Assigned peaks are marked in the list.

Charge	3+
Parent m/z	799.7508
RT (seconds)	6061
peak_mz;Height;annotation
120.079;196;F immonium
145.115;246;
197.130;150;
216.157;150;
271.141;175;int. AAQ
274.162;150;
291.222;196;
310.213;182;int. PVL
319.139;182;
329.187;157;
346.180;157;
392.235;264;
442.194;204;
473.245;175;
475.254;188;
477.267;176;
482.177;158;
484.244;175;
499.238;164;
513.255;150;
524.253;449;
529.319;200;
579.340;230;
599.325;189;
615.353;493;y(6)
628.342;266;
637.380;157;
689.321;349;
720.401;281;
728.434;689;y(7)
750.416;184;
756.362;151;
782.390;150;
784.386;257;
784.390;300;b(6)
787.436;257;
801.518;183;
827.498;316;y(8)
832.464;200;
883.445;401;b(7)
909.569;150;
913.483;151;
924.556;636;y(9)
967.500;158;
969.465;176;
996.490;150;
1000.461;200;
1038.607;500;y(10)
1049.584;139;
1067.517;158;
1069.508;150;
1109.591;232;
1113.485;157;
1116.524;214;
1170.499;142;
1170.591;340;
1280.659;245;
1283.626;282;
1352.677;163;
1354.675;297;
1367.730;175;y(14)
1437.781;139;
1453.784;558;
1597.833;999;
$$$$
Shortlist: {"[+144.1021]-AHGNLM[+15.9949]VFSGNANPVLAAQVAR": "90%"}
Modifications: an iTRAQ 4-plex tag on the N-terminus and oxidation on M6
Calculated monoisotopic mass: 2396.2505 Da
Error: -8.3 ppm
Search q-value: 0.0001
Protein match: Ribose-phosphate pyrophosphokinase (prs, A0A2W1K2L4)
Species: Acidithiobacillus ferrooxidans
Measured neutral mass: 2396.231 Da
Order not fixed by the main ion series: A1-M6, S9-A12, A17-R22

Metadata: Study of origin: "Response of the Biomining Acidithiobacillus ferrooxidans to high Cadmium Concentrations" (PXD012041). The origin of the sample is Acidithiobacillus ferrooxidans ATCC 53993. The sample: strain: ATCC 53993; material: cells; itraq mix: control (114), adapted to 100 mM CdSO4 (115), 60 min shock in 75 mM CdSO4 (116). Digestion protease: trypsin. MS/MS acquired on TripleTOF 5600.